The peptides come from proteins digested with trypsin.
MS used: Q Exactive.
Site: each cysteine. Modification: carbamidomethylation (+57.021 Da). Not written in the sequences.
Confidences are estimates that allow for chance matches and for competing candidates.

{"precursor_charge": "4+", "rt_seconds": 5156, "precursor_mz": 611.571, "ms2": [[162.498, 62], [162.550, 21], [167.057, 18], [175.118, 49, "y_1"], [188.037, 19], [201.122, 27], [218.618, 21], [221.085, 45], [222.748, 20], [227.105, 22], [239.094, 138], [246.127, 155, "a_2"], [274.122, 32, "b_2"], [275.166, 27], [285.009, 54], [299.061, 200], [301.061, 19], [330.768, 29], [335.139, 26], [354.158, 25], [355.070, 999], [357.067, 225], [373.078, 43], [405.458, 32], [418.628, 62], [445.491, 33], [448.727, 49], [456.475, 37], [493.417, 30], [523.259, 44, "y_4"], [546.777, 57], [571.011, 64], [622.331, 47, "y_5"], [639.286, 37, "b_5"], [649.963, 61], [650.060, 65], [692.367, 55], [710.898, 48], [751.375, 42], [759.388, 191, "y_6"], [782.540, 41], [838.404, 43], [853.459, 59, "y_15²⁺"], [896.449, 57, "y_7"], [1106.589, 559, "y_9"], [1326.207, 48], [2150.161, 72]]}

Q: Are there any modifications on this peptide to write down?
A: The answer is no.

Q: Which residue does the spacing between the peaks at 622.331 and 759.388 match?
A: The step is 137.057; histidine (H) has residue mass 137.059 and matches it.

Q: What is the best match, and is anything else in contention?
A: CIVEHVASQLSIPLHHVYANR (prob. 99%)

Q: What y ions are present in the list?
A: y1, y4, y5, y6, y7, y9 and y15.

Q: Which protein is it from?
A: Phosphoserine phosphatase (psph, A0A6P6LB32, Carassius auratus), residues 114 to 134.

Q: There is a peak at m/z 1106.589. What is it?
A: Peak at m/z 1106.589, assigned y_9: the last 9 residues (PLHHVYANR), charge 1+.